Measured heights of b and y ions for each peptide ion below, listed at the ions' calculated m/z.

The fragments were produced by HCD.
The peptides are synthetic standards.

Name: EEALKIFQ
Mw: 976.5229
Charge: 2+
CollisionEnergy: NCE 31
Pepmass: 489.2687
data:
- productMz: 147.076
  abundance: 93
  assignment: "y1+"
- productMz: 259.092
  abundance: 22
  assignment: "b2+"
- productMz: 294.145
  abundance: 62
  assignment: "y2+"
- productMz: 330.130
  abundance: 7
  assignment: "b3+"
- productMz: 407.229
  abundance: 6
  assignment: "y3+"
- productMz: 535.324
  abundance: 100
  assignment: "y4+"
- productMz: 648.408
  abundance: 49
  assignment: "y5+"
- productMz: 684.393
  abundance: 9
  assignment: "b6+"
- productMz: 719.445
  abundance: 55
  assignment: "y6+"
- productMz: 831.461
  abundance: 6
  assignment: "b7+"

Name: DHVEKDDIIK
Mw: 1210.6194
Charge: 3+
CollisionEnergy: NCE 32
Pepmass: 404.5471
data:
- productMz: 147.113
  abundance: 99
  assignment: "y1+"
- productMz: 253.093
  abundance: 100
  assignment: "b2+"
- productMz: 260.197
  abundance: 47
  assignment: "y2+"
- productMz: 305.153
  abundance: 9
  assignment: "b5++"
- productMz: 352.162
  abundance: 45
  assignment: "b3+"
- productMz: 362.667
  abundance: 20
  assignment: "b6++"
- productMz: 373.281
  abundance: 18
  assignment: "y3+"
- productMz: 420.180
  abundance: 33
  assignment: "b7++"
- productMz: 430.740
  abundance: 4
  assignment: "y7++"
- productMz: 476.722
  abundance: 8
  assignment: "b8++"
- productMz: 480.274
  abundance: 8
  assignment: "y8++"
- productMz: 481.204
  abundance: 22
  assignment: "b4+"
- productMz: 488.308
  abundance: 25
  assignment: "y4+"
- productMz: 548.803
  abundance: 5
  assignment: "y9++"
- productMz: 603.335
  abundance: 33
  assignment: "y5+"
- productMz: 609.299
  abundance: 6
  assignment: "b5+"
- productMz: 724.326
  abundance: 14
  assignment: "b6+"
- productMz: 731.430
  abundance: 17
  assignment: "y6+"
- productMz: 839.353
  abundance: 20
  assignment: "b7+"
- productMz: 860.472
  abundance: 10
  assignment: "y7+"
- productMz: 952.437
  abundance: 8
  assignment: "b8+"

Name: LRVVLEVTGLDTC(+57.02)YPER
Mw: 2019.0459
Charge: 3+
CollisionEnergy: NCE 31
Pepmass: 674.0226
data:
- productMz: 175.119
  abundance: 21
  assignment: "y1+"
- productMz: 270.192
  abundance: 2
  assignment: "b2+"
- productMz: 304.162
  abundance: 3
  assignment: "y2+"
- productMz: 355.732
  abundance: 6
  assignment: "b6++"
- productMz: 362.658
  abundance: 4
  assignment: "y5++"
- productMz: 369.261
  abundance: 2
  assignment: "b3+"
- productMz: 401.214
  abundance: 56
  assignment: "y3+"
- productMz: 405.266
  abundance: 2
  assignment: "b7++"
- productMz: 413.182
  abundance: 3
  assignment: "y6++"
- productMz: 455.790
  abundance: 9
  assignment: "b8++"
- productMz: 468.329
  abundance: 11
  assignment: "b4+"
- productMz: 484.300
  abundance: 4
  assignment: "b9++"
- productMz: 540.842
  abundance: 1
  assignment: "b10++"
- productMz: 564.278
  abundance: 45
  assignment: "y4+"
- productMz: 581.413
  abundance: 20
  assignment: "b5+"
- productMz: 648.880
  abundance: 3
  assignment: "b12++"
- productMz: 710.456
  abundance: 100
  assignment: "b6+"
- productMz: 724.308
  abundance: 41
  assignment: "y5+"
- productMz: 809.524
  abundance: 48
  assignment: "b7+"
- productMz: 825.356
  abundance: 55
  assignment: "y6+"
- productMz: 910.572
  abundance: 16
  assignment: "b8+"
- productMz: 940.383
  abundance: 78
  assignment: "y7+"
- productMz: 967.594
  abundance: 59
  assignment: "b9+"
- productMz: 1053.467
  abundance: 12
  assignment: "y8+"
- productMz: 1080.678
  abundance: 8
  assignment: "b10+"
- productMz: 1110.488
  abundance: 34
  assignment: "y9+"
- productMz: 1195.704
  abundance: 9
  assignment: "b11+"
- productMz: 1211.536
  abundance: 14
  assignment: "y10+"
- productMz: 1296.752
  abundance: 2
  assignment: "b12+"
- productMz: 1310.604
  abundance: 2
  assignment: "y11+"
- productMz: 1456.783
  abundance: 2
  assignment: "b13+"

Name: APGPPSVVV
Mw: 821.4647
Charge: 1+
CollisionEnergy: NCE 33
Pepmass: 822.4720
data:
- productMz: 169.097
  abundance: 10
  assignment: "b2+"
- productMz: 217.155
  abundance: 2
  assignment: "y2+"
- productMz: 226.119
  abundance: 11
  assignment: "b3+"
- productMz: 323.171
  abundance: 28
  assignment: "b4+"
- productMz: 420.224
  abundance: 40
  assignment: "b5+"
- productMz: 500.308
  abundance: 10
  assignment: "y5+"
- productMz: 507.256
  abundance: 10
  assignment: "b6+"
- productMz: 597.361
  abundance: 100
  assignment: "y6+"
- productMz: 606.325
  abundance: 34
  assignment: "b7+"
- productMz: 654.382
  abundance: 10
  assignment: "y7+"
- productMz: 705.393
  abundance: 19
  assignment: "b8+"
- productMz: 751.435
  abundance: 24
  assignment: "y8+"

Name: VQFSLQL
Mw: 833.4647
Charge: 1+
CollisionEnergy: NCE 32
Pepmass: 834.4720
data:
- productMz: 228.134
  abundance: 100
  assignment: "b2+"
- productMz: 260.160
  abundance: 24
  assignment: "y2+"
- productMz: 373.245
  abundance: 7
  assignment: "y3+"
- productMz: 375.203
  abundance: 29
  assignment: "b3+"
- productMz: 460.277
  abundance: 3
  assignment: "y4+"
- productMz: 462.235
  abundance: 21
  assignment: "b4+"
- productMz: 575.319
  abundance: 10
  assignment: "b5+"
- productMz: 607.345
  abundance: 4
  assignment: "y5+"
- productMz: 703.377
  abundance: 4
  assignment: "b6+"

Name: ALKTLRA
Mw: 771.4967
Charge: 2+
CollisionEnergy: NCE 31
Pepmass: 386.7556
data:
- productMz: 185.128
  abundance: 7
  assignment: "b2+"
- productMz: 246.156
  abundance: 3
  assignment: "y2+"
- productMz: 294.695
  abundance: 14
  assignment: "y5++"
- productMz: 342.232
  abundance: 3
  assignment: "b6++"
- productMz: 351.237
  abundance: 13
  assignment: "y6++"
- productMz: 359.240
  abundance: 12
  assignment: "y3+"
- productMz: 460.288
  abundance: 98
  assignment: "y4+"
- productMz: 588.383
  abundance: 100
  assignment: "y5+"
- productMz: 701.467
  abundance: 6
  assignment: "y6+"

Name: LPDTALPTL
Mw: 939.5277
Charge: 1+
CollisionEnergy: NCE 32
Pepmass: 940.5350
data:
- productMz: 211.144
  abundance: 4
  assignment: "b2+"
- productMz: 233.150
  abundance: 5
  assignment: "y2+"
- productMz: 326.171
  abundance: 7
  assignment: "b3+"
- productMz: 330.202
  abundance: 32
  assignment: "y3+"
- productMz: 427.219
  abundance: 9
  assignment: "b4+"
- productMz: 443.286
  abundance: 13
  assignment: "y4+"
- productMz: 498.256
  abundance: 100
  assignment: "b5+"
- productMz: 611.340
  abundance: 37
  assignment: "b6+"
- productMz: 708.393
  abundance: 1
  assignment: "b7+"
- productMz: 809.440
  abundance: 1
  assignment: "b8+"
- productMz: 827.451
  abundance: 2
  assignment: "y8+"

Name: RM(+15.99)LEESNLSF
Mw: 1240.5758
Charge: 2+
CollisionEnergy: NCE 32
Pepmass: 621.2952
data:
- productMz: 166.086
  abundance: 51
  assignment: "y1+"
- productMz: 253.118
  abundance: 46
  assignment: "y2+"
- productMz: 304.144
  abundance: 2
  assignment: "b2+"
- productMz: 338.160
  abundance: 4
  assignment: "b5++"
- productMz: 366.202
  abundance: 2
  assignment: "y3+"
- productMz: 381.676
  abundance: 2
  assignment: "b6++"
- productMz: 417.228
  abundance: 6
  assignment: "b3+"
- productMz: 438.698
  abundance: 3
  assignment: "b7++"
- productMz: 495.240
  abundance: 15
  assignment: "b8++"
- productMz: 538.756
  abundance: 5
  assignment: "b9++"
- productMz: 546.270
  abundance: 14
  assignment: "b4+"
- productMz: 675.313
  abundance: 22
  assignment: "b5+"
- productMz: 762.345
  abundance: 14
  assignment: "b6+"
- productMz: 876.388
  abundance: 100
  assignment: "b7+"
- productMz: 989.472
  abundance: 21
  assignment: "b8+"
- productMz: 1076.504
  abundance: 6
  assignment: "b9+"